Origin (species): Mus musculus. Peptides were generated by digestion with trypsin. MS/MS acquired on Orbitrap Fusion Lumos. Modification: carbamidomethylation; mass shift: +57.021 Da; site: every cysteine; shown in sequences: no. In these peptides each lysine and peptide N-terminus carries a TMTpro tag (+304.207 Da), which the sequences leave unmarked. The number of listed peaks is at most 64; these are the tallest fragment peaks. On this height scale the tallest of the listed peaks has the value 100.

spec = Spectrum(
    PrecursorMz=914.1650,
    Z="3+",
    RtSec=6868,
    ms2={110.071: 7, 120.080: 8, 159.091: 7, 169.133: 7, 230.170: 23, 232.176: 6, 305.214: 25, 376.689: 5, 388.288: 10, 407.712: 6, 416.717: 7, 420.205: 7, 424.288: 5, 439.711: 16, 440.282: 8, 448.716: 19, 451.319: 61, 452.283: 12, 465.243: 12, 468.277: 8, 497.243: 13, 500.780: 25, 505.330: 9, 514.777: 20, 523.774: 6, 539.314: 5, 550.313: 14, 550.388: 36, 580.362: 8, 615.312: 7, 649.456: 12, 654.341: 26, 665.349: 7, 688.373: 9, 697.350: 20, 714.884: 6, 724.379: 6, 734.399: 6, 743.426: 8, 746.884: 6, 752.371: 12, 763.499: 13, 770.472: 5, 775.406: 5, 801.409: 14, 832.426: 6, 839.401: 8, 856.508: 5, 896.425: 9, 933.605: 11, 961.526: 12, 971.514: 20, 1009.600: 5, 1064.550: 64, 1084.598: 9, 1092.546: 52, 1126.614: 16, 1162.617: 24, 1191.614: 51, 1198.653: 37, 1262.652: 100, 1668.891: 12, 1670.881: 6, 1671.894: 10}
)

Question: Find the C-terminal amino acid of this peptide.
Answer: Lysine (K)

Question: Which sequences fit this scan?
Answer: YM[Oxidation]HSGPVVAMVWEGLNVVK, very high

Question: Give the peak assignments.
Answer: 451.319 (y1+) | 550.388 (y2+) | 649.456 (y3+) | 763.499 (y4+) | 933.605 (y6+) | 468.277 (b1+) | 615.312 (b2+) | 752.371 (b3+) | 376.689 (b3++) | 839.401 (b4+) | 420.205 (b4++) | 896.425 (b5+) | 448.716 (b5++) | 497.243 (b6++) | 1092.546 (b7+) | 1191.614 (b8+) | 1262.652 (b9+) | 697.350 (b10++) | 746.884 (b11++) | 688.373 (b3-CH4SO+) | 775.406 (b4-CH4SO+) | 832.426 (b5-CH4SO+) | 439.711 (b5-H2O++) | 1198.653 (b9-CH4SO+) | 440.282 (a1+) | 724.379 (a3+) | 1064.550 (a7+) | 110.071 (immonium H) | 159.091 (immonium W) | 305.214 (whole tag)

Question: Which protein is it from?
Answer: Nucleoside diphosphate kinase A (Nme1, P15532), residues 67 to 85; the same sequence is also encoded elsewhere (other genes: 1).